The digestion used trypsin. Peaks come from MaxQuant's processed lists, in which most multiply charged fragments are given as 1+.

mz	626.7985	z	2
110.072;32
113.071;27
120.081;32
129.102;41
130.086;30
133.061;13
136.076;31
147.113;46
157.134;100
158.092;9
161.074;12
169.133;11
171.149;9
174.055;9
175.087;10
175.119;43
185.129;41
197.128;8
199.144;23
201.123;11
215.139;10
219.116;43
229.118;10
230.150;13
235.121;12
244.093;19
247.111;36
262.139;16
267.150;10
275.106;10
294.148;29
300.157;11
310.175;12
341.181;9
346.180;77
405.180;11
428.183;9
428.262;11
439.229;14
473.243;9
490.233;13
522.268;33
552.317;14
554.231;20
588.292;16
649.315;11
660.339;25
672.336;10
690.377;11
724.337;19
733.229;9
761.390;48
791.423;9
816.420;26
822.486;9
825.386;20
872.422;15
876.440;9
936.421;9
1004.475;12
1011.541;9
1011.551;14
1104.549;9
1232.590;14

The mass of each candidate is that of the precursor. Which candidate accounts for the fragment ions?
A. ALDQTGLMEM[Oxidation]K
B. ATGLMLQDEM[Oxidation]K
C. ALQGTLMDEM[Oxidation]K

Best fit: A
Tally of matched b and y ions: 7 for A, 2 for B and 3 for C.

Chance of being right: 0.99
Matched peaks: 129.10 y1-18; 130.09 y1-17; 147.11 y1; 157.13 a2; 185.13 b2; 230.15 y2-64; 294.15 y2; 300.16 b3; 405.18 y3-18; 490.23 y4-64; 554.23 y4; 660.34 y6-64; 724.34 y6; 761.39 y7-64; 825.39 y7; 936.42 y8-17; 1004.48 y9-64